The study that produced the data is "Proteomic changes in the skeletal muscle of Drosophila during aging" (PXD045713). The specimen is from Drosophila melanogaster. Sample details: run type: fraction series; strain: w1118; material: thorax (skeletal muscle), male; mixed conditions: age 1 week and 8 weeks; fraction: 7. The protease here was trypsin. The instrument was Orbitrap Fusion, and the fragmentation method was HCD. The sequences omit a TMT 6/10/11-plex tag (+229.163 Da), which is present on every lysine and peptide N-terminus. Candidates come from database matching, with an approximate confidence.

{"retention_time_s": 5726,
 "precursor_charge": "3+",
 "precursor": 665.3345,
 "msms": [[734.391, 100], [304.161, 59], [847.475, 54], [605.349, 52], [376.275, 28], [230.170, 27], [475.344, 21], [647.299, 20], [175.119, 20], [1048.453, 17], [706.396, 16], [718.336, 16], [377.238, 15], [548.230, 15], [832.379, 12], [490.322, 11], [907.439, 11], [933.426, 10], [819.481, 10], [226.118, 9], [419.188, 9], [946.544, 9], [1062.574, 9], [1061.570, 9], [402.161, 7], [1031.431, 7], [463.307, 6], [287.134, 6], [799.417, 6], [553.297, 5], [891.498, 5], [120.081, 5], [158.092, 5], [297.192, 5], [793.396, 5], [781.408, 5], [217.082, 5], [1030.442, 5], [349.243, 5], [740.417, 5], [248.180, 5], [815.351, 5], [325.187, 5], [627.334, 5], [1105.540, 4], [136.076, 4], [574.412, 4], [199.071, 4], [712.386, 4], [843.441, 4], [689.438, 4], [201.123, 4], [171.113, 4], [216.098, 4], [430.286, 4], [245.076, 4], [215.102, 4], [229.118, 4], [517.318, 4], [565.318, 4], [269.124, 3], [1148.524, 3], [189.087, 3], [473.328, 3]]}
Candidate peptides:
  FIDELVDTNAVEDER | very high
Theoretical neutral mass: 1992.9843 Da
Backbone bonds with an ion: 14 of 14
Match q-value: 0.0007
Protein: Myomesin and myosin binding protein (MnM, Q9VZT8)
Order not fixed by the main ion series: none
Fragment matches: 175.119 y1 | 304.161 y2 | 419.188 y3 | 548.230 y4 | 647.299 y5 | 718.336 y6 | 832.379 y7 | 933.426 y8 | 1048.453 y9 | 377.238 b1 | 490.322 b2 | 605.349 b3 | 734.391 b4 | 847.475 b5 | 946.544 b6 | 1061.570 b7 | 158.092 y1-NH3 | 287.134 y2-NH3 | 402.161 y3-NH3 | 815.351 y7-NH3 | 1030.442 y9-H2O | 1031.431 y9-NH3 | 349.243 a1 | 706.396 a4 | 819.481 a5 | 171.113 internal AV | 189.087 internal DT-CO | 199.071 internal DT-H2O | 201.123 internal ID-CO | 215.102 internal VD | 216.098 internal TN | 217.082 internal DT | 229.118 internal ID | 245.076 internal DE | 120.081 immonium F | 230.170 cleaved tag | 1062.574 b7 isotope